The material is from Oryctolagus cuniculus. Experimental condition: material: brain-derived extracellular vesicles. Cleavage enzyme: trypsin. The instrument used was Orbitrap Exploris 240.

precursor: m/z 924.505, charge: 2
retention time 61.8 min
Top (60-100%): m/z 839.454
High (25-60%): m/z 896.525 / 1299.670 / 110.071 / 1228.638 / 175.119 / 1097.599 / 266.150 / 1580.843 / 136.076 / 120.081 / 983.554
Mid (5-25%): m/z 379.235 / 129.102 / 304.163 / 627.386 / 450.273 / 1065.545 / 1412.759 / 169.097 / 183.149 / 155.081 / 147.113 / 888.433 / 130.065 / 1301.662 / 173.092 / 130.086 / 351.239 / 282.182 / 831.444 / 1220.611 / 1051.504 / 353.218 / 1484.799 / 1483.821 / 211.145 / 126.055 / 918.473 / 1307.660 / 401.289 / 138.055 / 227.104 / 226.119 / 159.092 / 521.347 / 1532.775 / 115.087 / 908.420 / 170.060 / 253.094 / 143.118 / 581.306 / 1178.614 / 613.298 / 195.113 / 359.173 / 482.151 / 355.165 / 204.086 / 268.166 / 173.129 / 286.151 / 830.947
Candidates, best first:
* GLPPALAMNSPATPELIR (99%)
Calculated monoisotopic mass: 1846.9975 Da; Backbone bonds with an ion: 11 of 17; Precursor neutral mass: 1846.995 Da
Assignments: 839.454 -> y_16++, 896.525 -> y_8, 1299.670 -> y_12, 1228.638 -> y_11, 175.119 -> y_1, 1097.599 -> y_10, 266.150 -> internal-PPA, 1580.843 -> y_15, 983.554 -> y_9, 379.235 -> internal-LPPA, 627.386 -> y_5, 450.273 -> internal-PPALA, 1412.759 -> y_13, 169.097 -> internal-PA, 183.149 -> internal-LP-CO, 155.081 -> internal-AT-H2O, 1301.662 -> b_14-NH3, 173.092 -> internal-AT, 282.182 -> internal-PAL, 831.444 -> y_16-NH3++ iso1, 353.218 -> internal-PALA, 211.145 -> internal-LP, 401.289 -> y_3, 227.104 -> internal-PE, 143.118 -> a_2, 195.113 -> internal-PP, 268.166 -> b_3, 830.947 -> y_16-NH3++